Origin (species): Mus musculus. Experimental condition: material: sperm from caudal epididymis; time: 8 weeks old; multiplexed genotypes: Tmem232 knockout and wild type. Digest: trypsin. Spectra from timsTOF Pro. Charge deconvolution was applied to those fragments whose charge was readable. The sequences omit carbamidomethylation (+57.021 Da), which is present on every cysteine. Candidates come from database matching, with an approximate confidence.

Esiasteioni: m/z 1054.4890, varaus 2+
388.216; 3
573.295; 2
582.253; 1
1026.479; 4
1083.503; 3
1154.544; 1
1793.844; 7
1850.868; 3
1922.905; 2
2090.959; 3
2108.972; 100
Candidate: GEAGPP(+15.99)GPAGFAGPP(+15.99)GADGQP(+15.99)GAK
P(correct): 35%
Peak identities: 1793.844 y20, 1026.479 y11, 1850.868 y21, 388.216 y4, 1083.503 y12, 573.295 y6, 1154.544 y13, 582.253 b7